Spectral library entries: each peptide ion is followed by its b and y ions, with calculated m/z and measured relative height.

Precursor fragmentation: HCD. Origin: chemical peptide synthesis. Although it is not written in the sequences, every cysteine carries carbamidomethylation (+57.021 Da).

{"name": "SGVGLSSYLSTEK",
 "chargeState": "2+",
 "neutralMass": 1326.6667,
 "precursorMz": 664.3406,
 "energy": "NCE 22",
 "data": [[145.061, 251, "b(2)"], [147.113, 365, "y(1)"], [244.129, 3315, "b(3)"], [276.155, 341, "y(2)"], [301.151, 2299, "b(4)"], [377.203, 848, "y(3)"], [414.235, 5137, "b(5)"], [457.727, 75, "y(8) 2+"], [464.235, 2180, "y(4)"], [501.267, 1246, "b(6)"], [514.269, 126, "y(9) 2+"], [542.780, 418, "y(10) 2+"], [577.319, 1093, "y(5)"], [588.299, 369, "b(7)"], [592.314, 2815, "y(11) 2+"], [620.825, 466, "y(12) 2+"], [740.383, 1155, "y(6)"], [751.362, 274, "b(8)"], [827.415, 3074, "y(7)"], [864.446, 635, "b(9)"], [914.447, 10000, "y(8)"], [951.478, 268, "b(10)"], [1027.531, 1644, "y(9)"], [1052.526, 49, "b(11)"], [1084.552, 6733, "y(10)"], [1181.568, 124, "b(12)"], [1183.620, 142, "y(11)"], [1240.642, 21, "y(12)"]]}

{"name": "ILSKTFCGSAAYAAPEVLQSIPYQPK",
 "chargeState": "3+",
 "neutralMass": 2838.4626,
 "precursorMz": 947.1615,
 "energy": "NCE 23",
 "data": [[147.113, 357, "y(1)"], [227.175, 433, "b(2)"], [244.166, 4324, "y(2)"], [372.224, 402, "y(3)"], [480.761, 291, "y(8) 2+"], [533.273, 284, "b(10) 2+"], [568.792, 1082, "b(11) 2+"], [632.340, 10000, "y(5)"], [650.324, 1251, "b(12) 2+"], [685.842, 1738, "b(13) 2+"], [690.419, 285, "b(6)"], [699.885, 5786, "y(12) 2+"], [721.361, 1489, "b(14) 2+"], [735.404, 1116, "y(13) 2+"], [745.424, 1519, "y(6)"], [769.887, 210, "b(15) 2+"], [832.456, 2703, "y(7)"], [834.409, 771, "b(16) 2+"], [850.449, 500, "b(7)"], [883.943, 930, "b(17) 2+"], [907.471, 334, "b(8)"], [940.485, 513, "b(18) 2+"], [960.515, 2422, "y(8)"], [995.518, 347, "y(19) 2+"], [1004.514, 466, "b(19) 2+"], [1048.030, 448, "b(20) 2+"], [1073.599, 1729, "y(9)"], [1136.577, 1517, "b(11)"], [1172.667, 447, "y(10)"], [1299.640, 730, "b(12)"], [1301.710, 368, "y(11)"], [1370.677, 947, "b(13)"], [1398.763, 4834, "y(12)"], [1441.714, 3398, "b(14)"], [1469.800, 550, "y(13)"]]}

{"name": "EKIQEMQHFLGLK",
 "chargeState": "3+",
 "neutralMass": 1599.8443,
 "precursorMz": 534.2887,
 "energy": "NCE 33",
 "data": [[147.113, 5029, "y(1)"], [258.145, 1252, "b(2)"], [260.197, 1592, "y(2)"], [317.218, 2421, "y(3)"], [357.719, 1159, "y(6) 2+"], [421.748, 181, "y(7) 2+"], [430.302, 1818, "y(4)"], [487.268, 829, "y(8) 2+"], [499.287, 10000, "b(4)"], [512.748, 494, "b(8) 2+"], [551.789, 1411, "y(9) 2+"], [577.371, 2705, "y(5)"], [586.282, 347, "b(9) 2+"], [615.819, 2065, "y(10) 2+"], [628.330, 308, "b(5)"], [642.824, 172, "b(10) 2+"], [671.335, 571, "b(11) 2+"], [672.361, 3745, "y(11) 2+"], [714.430, 2610, "y(6)"], [727.877, 337, "b(12) 2+"], [736.408, 370, "y(12) 2+"], [759.371, 135, "b(6)"], [842.488, 386, "y(7)"], [887.429, 289, "b(7)"], [973.529, 805, "y(8)"], [1024.488, 164, "b(8)"], [1102.571, 1223, "y(9)"], [1230.630, 139, "y(10)"]]}

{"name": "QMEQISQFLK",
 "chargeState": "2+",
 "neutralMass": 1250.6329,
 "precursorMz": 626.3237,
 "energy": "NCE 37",
 "data": [[147.113, 6548, "y(1)"], [260.106, 1260, "b(2)"], [260.197, 4983, "y(2)"], [389.149, 1569, "b(3)"], [407.265, 4868, "y(3)"], [517.208, 378, "b(4)"], [535.324, 1636, "y(4)"], [622.356, 10000, "y(5)"], [735.440, 3982, "y(6)"], [863.499, 1271, "y(7)"], [992.541, 2189, "y(8)"], [1123.582, 391, "y(9)"]]}

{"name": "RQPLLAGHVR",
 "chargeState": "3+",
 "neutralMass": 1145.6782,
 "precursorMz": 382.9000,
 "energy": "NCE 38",
 "data": [[143.087, 74, "b(2) 2+"], [175.119, 1945, "y(1)"], [191.614, 466, "b(3) 2+"], [206.127, 970, "y(3) 2+"], [234.638, 551, "y(4) 2+"], [248.156, 38, "b(4) 2+"], [270.156, 220, "y(5) 2+"], [274.187, 1110, "y(2)"], [285.167, 10000, "b(2)"], [326.698, 22, "y(6) 2+"], [382.220, 372, "b(3)"], [411.246, 527, "y(3)"], [486.791, 13, "b(9) 2+"], [495.304, 2988, "b(4)"], [539.305, 3147, "y(5)"], [608.388, 646, "b(5)"], [652.389, 1067, "y(6)"], [679.425, 29, "b(6)"], [736.446, 84, "b(7)"], [765.473, 86, "y(7)"]]}

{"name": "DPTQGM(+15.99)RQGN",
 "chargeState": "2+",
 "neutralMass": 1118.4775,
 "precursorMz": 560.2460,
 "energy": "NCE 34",
 "data": [[133.061, 10000, "y(1)"], [190.082, 416, "y(2)"], [213.087, 1661, "b(2)"], [314.135, 1912, "b(3)"], [318.141, 225, "y(3)"], [403.682, 428, "y(7) 2+"], [442.193, 372, "b(4)"], [454.206, 401, "y(8) 2+"], [474.242, 781, "y(4)"], [494.219, 1177, "b(9) 2+"], [499.215, 263, "b(5)"], [502.733, 1538, "y(9) 2+"], [621.277, 764, "y(5)"], [678.299, 4165, "y(6)"], [806.357, 1630, "y(7)"], [907.405, 1182, "y(8)"]]}

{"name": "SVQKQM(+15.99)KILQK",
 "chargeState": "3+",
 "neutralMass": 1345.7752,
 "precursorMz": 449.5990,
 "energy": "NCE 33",
 "data": [[147.113, 10000, "y(1)"], [187.108, 2539, "b(2)"], [275.171, 4099, "y(2)"], [388.255, 2174, "y(3)"], [443.261, 364, "b(4)"], [480.271, 667, "b(8) 2+"], [501.340, 633, "y(4)"], [516.815, 1370, "y(8) 2+"], [571.320, 501, "b(5)"], [580.845, 1611, "y(9) 2+"], [600.842, 1489, "b(10) 2+"], [629.434, 609, "y(5)"], [630.379, 478, "y(10) 2+"], [776.470, 440, "y(6)"]]}

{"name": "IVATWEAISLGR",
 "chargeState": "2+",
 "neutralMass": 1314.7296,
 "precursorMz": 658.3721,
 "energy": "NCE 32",
 "data": [[175.119, 423, "y(1)"], [213.160, 6084, "b(2)"], [232.140, 614, "y(2)"], [284.197, 1644, "b(3)"], [345.224, 610, "y(3)"], [385.245, 589, "b(4)"], [432.257, 2673, "y(4)"], [466.253, 272, "y(8) 2+"], [516.777, 93, "y(9) 2+"], [545.341, 2076, "y(5)"], [616.378, 4651, "y(6)"], [700.366, 78, "b(6)"], [745.420, 5688, "y(7)"], [771.404, 49, "b(7)"], [931.500, 5308, "y(8)"], [1032.547, 4175, "y(9)"], [1103.584, 10000, "y(10)"], [1202.653, 784, "y(11)"]]}

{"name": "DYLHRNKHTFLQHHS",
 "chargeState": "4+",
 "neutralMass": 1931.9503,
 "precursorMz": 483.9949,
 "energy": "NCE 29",
 "data": [[106.050, 10000, "y(1)"], [229.119, 3293, "b(5) 3+"], [243.109, 3101, "y(2)"], [279.098, 2311, "b(2)"], [311.159, 911, "y(5) 2+"], [380.168, 2188, "y(3)"], [389.200, 809, "b(9) 3+"], [435.217, 1874, "y(7) 2+"], [438.223, 4165, "b(10) 3+"], [464.243, 1501, "b(7) 2+"], [475.918, 1504, "b(11) 3+"], [508.226, 2620, "y(4)"], [514.599, 3887, "y(12) 3+"], [532.773, 1121, "b(8) 2+"], [552.294, 8623, "y(13) 3+"], [583.297, 2445, "b(9) 2+"], [609.977, 2559, "b(14) 3+"], [621.310, 3718, "y(5)"], [656.831, 2396, "b(10) 2+"], [768.379, 991, "y(6)"], [777.402, 1572, "b(12) 2+"]]}

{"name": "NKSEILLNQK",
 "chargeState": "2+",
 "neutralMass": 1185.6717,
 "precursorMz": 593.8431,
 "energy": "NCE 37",
 "data": [[147.113, 2761, "y(1)"], [243.145, 5337, "b(2)"], [275.171, 3047, "y(2)"], [389.214, 10000, "y(3)"], [459.220, 1243, "b(4)"], [502.298, 6270, "y(4)"], [536.822, 1088, "y(9) 2+"], [572.304, 1340, "b(5)"], [615.382, 5122, "y(5)"], [685.388, 1433, "b(6)"], [728.466, 2476, "y(6)"], [798.472, 893, "b(7)"], [857.509, 2445, "y(7)"], [912.515, 223, "b(8)"], [944.541, 6113, "y(8)"], [1040.573, 43, "b(9)"], [1072.636, 84, "y(9)"]]}

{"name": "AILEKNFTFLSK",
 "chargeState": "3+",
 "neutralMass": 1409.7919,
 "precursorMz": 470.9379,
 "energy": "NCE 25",
 "data": [[147.113, 294, "y(1)"], [185.128, 1400, "b(2)"], [234.145, 531, "y(2)"], [298.213, 69, "b(3)"], [347.229, 287, "y(3)"], [492.779, 1477, "y(8) 2+"], [494.297, 739, "y(4)"], [557.301, 1030, "y(9) 2+"], [595.345, 386, "y(5)"], [613.843, 10000, "y(10) 2+"], [669.393, 182, "b(6)"], [670.385, 548, "y(11) 2+"], [742.413, 324, "y(6)"], [816.461, 52, "b(7)"], [856.456, 918, "y(7)"], [984.551, 452, "y(8)"]]}